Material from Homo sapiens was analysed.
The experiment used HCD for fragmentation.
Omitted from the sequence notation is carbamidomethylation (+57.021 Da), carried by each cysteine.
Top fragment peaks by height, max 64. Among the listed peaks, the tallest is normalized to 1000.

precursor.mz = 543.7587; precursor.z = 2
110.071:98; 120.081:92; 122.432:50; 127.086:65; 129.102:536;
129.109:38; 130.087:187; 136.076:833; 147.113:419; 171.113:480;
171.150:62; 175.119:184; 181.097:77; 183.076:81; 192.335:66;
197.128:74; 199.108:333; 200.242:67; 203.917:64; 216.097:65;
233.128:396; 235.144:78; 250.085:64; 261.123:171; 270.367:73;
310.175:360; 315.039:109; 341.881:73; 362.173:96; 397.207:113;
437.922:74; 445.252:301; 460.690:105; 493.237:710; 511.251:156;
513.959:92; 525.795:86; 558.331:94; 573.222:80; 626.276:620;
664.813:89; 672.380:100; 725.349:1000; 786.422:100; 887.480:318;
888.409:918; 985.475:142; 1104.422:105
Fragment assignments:
  147.113 y(1)
  310.175 y(2)
  397.207 y(3)
  511.251 y(4)
  626.276 y(5)
  725.349 y(6)
  888.409 y(7)
  985.475 y(8)
  493.237 y(8)^2+
  199.108 b(2)
  362.173 b(3)
  129.102 y(1)-H2O
  130.087 y(1)-NH3
  181.097 b(2)-H2O
  171.113 a(2)
  233.128 int PY-CO
  261.123 int PY
  136.076 imm Y
Top candidate: TPYVDNSYK (prob. 99%)
Modifications: none
Error: -0.1 ppm
Explained intensity: 72%
Species: Homo sapiens
Observed mass: 1085.503 Da